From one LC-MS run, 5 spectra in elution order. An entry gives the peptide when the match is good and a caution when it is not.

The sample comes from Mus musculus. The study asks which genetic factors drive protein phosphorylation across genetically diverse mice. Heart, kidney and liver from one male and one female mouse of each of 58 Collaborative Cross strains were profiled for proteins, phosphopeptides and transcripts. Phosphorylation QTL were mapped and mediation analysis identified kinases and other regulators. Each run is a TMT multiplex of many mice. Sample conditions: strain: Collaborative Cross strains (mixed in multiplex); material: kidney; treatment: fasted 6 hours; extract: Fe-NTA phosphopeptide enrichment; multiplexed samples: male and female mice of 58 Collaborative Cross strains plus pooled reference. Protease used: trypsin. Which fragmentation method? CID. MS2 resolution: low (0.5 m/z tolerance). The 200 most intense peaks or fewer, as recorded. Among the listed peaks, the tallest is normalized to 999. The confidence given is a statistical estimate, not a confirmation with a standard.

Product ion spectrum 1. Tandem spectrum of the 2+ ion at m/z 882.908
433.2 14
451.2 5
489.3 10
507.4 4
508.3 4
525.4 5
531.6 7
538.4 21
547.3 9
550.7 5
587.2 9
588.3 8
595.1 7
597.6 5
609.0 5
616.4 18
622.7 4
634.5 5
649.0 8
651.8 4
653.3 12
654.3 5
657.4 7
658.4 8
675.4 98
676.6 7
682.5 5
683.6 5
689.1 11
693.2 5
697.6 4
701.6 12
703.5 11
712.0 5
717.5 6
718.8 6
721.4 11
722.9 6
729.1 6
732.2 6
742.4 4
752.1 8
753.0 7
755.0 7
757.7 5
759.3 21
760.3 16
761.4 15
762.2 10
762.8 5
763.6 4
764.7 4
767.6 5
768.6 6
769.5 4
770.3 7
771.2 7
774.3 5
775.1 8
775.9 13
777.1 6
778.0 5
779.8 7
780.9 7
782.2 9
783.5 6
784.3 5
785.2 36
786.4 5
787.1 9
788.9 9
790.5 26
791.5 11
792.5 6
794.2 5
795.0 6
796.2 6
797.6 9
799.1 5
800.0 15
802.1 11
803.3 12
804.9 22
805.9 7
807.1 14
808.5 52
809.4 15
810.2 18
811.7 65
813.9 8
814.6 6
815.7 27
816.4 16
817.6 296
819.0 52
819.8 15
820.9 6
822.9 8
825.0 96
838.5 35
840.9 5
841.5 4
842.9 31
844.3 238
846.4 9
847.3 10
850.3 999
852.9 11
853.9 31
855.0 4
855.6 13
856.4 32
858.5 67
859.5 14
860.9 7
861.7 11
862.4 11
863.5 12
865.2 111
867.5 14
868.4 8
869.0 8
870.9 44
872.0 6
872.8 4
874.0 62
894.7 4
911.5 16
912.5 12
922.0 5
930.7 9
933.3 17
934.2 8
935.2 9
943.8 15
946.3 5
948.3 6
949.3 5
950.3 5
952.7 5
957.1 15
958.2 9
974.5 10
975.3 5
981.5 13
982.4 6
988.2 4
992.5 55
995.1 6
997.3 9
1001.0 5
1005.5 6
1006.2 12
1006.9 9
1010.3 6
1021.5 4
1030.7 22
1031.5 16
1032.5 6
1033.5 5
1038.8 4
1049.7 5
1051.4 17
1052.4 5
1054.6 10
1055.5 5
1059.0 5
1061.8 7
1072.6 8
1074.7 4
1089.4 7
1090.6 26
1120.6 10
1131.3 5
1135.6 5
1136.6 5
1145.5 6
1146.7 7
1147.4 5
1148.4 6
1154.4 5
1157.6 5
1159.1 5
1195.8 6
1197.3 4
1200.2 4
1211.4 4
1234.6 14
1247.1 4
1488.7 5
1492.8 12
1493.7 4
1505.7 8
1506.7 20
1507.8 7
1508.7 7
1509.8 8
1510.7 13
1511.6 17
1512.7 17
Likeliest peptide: [TMTpro]-QNSSSS[Phospho]DSGGSIVR
Estimated probability: 75%
Next best: [TMTpro]-QNS[Phospho]SSSDSGGSIVR (5%)
Localization is not certain.
Organism: Mus musculus
Peak labels, taking the likeliest candidate: 675.4 (y7), 808.5 (b5), 809.4 (b5 iso1), 874.0 (precursor-H2O^2+), 992.5 (b7-H3PO4), 1090.6 (b7)

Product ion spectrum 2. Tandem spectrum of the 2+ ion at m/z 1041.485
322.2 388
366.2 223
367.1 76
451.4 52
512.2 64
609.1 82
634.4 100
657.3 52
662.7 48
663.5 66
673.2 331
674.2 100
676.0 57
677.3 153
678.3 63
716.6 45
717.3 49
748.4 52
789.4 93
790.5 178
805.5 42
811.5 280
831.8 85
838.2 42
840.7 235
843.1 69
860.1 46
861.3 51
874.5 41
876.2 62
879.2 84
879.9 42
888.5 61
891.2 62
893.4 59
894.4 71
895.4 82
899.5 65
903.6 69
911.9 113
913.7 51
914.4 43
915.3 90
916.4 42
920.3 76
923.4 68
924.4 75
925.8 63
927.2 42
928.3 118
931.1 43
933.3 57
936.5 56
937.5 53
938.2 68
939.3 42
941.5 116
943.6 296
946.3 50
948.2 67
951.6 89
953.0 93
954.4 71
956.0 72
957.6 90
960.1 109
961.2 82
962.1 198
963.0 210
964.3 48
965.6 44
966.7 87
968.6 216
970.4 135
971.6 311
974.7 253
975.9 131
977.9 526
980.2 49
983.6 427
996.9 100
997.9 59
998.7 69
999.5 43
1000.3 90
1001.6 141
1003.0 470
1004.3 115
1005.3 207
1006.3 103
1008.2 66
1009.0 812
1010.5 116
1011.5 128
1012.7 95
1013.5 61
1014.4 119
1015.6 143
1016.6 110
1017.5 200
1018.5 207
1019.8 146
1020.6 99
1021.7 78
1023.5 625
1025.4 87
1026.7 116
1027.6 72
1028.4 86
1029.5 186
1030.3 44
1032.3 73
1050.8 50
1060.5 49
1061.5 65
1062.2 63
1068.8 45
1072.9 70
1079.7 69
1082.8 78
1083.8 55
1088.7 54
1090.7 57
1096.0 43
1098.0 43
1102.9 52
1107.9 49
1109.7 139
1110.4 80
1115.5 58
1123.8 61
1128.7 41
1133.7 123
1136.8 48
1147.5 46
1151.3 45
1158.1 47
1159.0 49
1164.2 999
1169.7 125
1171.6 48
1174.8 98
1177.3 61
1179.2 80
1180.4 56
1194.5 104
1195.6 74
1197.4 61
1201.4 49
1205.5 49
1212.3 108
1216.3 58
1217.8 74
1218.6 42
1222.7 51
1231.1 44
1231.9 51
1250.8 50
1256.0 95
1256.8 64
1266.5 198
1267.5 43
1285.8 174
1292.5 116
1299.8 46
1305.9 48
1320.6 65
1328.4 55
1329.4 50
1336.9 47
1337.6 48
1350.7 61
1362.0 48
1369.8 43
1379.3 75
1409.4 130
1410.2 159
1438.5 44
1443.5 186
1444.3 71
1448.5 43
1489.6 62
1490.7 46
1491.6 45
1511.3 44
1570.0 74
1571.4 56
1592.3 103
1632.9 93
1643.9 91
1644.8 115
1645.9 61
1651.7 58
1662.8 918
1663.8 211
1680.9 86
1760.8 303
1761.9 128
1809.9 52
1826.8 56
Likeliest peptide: [TMTpro]-SLERPS[Phospho]SSASMAGDFR
Estimated probability: 45%
Next best: [TMTpro]-SLERPSS[Phospho]SASMAGDFR (25%); [TMTpro]-SLERPSSSAS[Phospho]MAGDFR (10%); [TMTpro]-SLERPSSS[Phospho]ASMAGDFR (5%)
Localization is not certain.
Organism: Mus musculus
Peak labels, taking the likeliest candidate: 322.2 (y2), 634.4 (b3), 789.4 (y14^2+), 790.5 (b4), 923.4 (y9-H2O), 924.4 (y9-NH3), 941.5 (y9), 1010.5 (y10-H2O), 1011.5 (y10-NH3), 1012.7 (y10-NH3 iso1), 1028.4 (y10), 1194.5 (y12-H3PO4), 1292.5 (y12), 1299.8 (b9), 1350.7 (y13-H3PO4), 1448.5 (y13), 1662.8 (b14-H3PO4), 1663.8 (b14-H3PO4 iso1), 1760.8 (b14), 1761.9 (b14 iso1), 1809.9 (b15-H3PO4)

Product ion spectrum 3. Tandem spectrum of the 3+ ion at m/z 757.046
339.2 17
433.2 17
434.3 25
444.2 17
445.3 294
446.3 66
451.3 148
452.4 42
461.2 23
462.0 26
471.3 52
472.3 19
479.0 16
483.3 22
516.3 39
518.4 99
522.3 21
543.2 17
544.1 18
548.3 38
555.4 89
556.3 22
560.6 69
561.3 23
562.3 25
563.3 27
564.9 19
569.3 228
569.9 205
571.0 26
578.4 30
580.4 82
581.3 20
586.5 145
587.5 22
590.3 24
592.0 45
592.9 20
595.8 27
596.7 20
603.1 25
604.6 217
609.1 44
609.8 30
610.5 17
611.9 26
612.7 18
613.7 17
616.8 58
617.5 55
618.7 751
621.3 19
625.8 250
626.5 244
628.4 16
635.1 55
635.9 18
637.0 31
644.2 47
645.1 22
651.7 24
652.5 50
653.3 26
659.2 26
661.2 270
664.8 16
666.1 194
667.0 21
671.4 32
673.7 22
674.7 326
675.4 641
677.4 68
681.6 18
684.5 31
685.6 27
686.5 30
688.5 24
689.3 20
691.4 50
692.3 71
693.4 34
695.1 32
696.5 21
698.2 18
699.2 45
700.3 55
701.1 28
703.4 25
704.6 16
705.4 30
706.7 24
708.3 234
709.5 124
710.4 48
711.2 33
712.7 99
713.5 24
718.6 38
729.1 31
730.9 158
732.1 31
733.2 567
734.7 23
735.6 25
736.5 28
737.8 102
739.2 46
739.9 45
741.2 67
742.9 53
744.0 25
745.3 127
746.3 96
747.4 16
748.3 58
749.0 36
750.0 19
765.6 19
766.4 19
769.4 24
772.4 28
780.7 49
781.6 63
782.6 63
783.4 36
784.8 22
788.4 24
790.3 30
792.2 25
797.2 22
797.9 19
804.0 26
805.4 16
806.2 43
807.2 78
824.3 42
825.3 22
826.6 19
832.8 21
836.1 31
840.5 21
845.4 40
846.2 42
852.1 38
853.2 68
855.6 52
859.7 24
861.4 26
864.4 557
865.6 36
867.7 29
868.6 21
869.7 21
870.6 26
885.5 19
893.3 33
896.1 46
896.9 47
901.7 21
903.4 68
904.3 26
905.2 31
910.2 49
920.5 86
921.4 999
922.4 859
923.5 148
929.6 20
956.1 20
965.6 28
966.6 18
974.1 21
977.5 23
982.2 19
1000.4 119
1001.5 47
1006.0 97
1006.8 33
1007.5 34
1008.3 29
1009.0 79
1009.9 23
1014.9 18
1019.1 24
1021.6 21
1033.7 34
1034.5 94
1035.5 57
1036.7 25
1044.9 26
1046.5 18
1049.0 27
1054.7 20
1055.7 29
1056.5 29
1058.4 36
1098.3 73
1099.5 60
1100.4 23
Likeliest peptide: [TMTpro]-AS[Phospho]PETLDHLPDEEK[TMTpro]
Estimated probability: 95%
Next best: none in contention
PTMs: a TMTpro tag on the N-terminus, phosphorylation on S2 and a TMTpro tag on K14 | Organism: Mus musculus | Residues the ladder does not order: A1-S2, P3-E4, T5-D7, P10-E12
Peak labels: 445.3 (b2-H3PO4), 446.3 (b2-H3PO4 iso1), 451.3 (y1), 452.4 (y1 iso1), 569.3 (b8-H3PO4^2+), 580.4 (y2), 581.3 (y2 iso1), 586.5 (y7^2+), 618.7 (b8^2+), 625.8 (b9-H3PO4^2+), 666.1 (b9-H2O^2+), 674.7 (b10-H3PO4^2+ or b9^2+), 769.4 (b4), 864.4 (y12^2+), 921.4 (y5), 1034.5 (y6), 1035.5 (y6 iso1)

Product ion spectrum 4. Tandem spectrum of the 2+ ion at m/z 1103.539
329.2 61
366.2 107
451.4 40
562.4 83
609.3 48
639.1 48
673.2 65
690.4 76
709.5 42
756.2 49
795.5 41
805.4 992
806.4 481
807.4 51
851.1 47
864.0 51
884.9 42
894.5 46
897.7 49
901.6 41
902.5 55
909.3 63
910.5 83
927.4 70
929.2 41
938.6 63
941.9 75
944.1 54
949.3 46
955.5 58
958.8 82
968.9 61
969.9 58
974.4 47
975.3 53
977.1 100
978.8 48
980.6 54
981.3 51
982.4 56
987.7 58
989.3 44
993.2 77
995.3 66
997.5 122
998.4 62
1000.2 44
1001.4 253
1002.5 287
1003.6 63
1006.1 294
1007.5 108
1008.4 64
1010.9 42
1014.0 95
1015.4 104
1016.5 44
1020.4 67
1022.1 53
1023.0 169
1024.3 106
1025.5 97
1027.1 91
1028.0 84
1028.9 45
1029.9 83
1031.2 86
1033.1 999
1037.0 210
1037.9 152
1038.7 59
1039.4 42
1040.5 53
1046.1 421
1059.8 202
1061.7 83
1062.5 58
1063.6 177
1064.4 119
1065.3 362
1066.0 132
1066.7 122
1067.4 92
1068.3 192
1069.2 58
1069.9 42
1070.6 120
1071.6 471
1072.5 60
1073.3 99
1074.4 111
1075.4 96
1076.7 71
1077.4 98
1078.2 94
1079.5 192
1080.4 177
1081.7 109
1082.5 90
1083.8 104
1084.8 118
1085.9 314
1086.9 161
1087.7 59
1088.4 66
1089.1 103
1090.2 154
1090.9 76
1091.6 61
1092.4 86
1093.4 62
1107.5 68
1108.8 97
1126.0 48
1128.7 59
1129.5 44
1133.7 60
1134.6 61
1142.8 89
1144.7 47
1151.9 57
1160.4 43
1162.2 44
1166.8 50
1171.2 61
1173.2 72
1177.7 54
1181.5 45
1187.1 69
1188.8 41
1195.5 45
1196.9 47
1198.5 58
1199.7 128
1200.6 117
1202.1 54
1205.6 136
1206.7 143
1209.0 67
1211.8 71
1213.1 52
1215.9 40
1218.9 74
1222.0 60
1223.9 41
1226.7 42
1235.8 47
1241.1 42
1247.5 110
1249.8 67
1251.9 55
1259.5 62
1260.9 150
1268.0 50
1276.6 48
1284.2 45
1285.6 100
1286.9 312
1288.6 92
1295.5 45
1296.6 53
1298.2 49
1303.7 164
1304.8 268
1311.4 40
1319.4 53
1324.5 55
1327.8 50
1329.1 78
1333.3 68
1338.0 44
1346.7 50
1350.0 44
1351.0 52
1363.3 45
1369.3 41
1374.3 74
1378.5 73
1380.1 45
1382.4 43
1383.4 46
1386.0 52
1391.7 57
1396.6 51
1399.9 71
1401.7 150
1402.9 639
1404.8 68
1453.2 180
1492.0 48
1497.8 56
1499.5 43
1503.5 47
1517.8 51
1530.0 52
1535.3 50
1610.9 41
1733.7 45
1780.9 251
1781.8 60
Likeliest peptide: [TMTpro]-AGEQDPVPTPAELTS[Phospho]PGR
Estimated probability: 70%
Next best: [TMTpro]-AGEQDPVPTPAELT[Phospho]SPGR (20%); [TMTpro]-AGEQDPVPT[Phospho]PAELTSPGR (5%)
Localization is not certain.
Organism: Mus musculus
Peak labels, taking the likeliest candidate: 329.2 (y3), 562.4 (b3), 690.4 (b4), 805.4 (b5), 806.4 (b5 iso1), 902.5 (b6), 910.5 (y8), 1001.4 (b7), 1007.5 (y9), 1008.4 (y9 iso1), 1070.6 (a8), 1107.5 (y11-H3PO4), 1199.7 (b9), 1200.6 (b9 iso1), 1205.6 (y11), 1206.7 (y12-H3PO4), 1296.6 (b10), 1303.7 (y13-H3PO4), 1304.8 (y12), 1401.7 (y13)

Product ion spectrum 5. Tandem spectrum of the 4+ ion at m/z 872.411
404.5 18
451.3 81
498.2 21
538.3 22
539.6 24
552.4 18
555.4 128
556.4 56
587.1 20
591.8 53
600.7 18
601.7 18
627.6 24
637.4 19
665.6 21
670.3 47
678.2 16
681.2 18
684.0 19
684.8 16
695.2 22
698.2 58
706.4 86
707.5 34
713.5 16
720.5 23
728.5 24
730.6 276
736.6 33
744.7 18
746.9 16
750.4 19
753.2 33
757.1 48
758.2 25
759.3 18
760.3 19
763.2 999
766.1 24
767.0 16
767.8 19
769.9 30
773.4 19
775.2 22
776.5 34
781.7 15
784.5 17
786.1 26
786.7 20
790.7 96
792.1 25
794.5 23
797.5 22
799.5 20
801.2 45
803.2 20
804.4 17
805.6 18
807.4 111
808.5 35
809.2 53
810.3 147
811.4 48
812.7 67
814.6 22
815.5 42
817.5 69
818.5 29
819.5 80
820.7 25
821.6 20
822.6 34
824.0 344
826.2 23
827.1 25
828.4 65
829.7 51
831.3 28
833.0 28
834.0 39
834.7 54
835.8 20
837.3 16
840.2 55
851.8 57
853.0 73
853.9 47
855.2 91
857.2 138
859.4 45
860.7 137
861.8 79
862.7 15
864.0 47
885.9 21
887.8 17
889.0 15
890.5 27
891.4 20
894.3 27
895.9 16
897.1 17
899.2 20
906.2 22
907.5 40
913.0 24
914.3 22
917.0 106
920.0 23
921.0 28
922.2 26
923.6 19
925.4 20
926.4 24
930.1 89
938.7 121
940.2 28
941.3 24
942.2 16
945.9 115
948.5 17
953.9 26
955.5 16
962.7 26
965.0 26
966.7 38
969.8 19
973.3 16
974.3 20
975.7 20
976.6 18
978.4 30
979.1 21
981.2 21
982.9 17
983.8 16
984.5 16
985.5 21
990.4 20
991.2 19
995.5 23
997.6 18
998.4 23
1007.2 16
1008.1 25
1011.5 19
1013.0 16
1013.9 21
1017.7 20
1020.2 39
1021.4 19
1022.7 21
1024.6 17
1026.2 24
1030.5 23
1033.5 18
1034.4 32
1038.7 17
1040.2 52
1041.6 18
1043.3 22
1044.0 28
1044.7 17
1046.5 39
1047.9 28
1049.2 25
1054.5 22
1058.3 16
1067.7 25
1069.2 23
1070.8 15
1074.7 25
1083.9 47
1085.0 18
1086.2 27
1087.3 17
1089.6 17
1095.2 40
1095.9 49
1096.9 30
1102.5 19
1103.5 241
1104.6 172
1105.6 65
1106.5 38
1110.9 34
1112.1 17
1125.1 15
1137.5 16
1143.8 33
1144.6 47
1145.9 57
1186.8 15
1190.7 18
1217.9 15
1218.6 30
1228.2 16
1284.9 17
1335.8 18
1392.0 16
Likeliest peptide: [TMTpro]-SC[Carbamidomethyl]EEPLT[Phospho]PPPHS[Phospho]PTSMLQLIHDPVSPR
Estimated probability: 55%
Next best: [TMTpro]-SC[Carbamidomethyl]EEPLT[Phospho]PPPHSPTS[Phospho]MLQLIHDPVSPR (15%); [TMTpro]-SC[Carbamidomethyl]EEPLTPPPHS[Phospho]PTS[Phospho]MLQLIHDPVSPR (10%); [TMTpro]-SC[Carbamidomethyl]EEPLT[Phospho]PPPHSPT[Phospho]SMLQLIHDPVSPR (5%)
Localization is not certain.
Organism: Mus musculus
Peak labels, taking the likeliest candidate: 555.4 (y5), 556.4 (y5 iso1), 670.3 (y6), 730.6 (y19^3+), 807.4 (y7), 808.5 (y7 iso1), 810.3 (b4), 811.4 (b4 iso1), 860.7 (y23-H3PO4^3+ or y22^3+), 938.7 (b13-H2O^2+), 1103.5 (b7-H3PO4), 1104.6 (b7-H3PO4 iso1)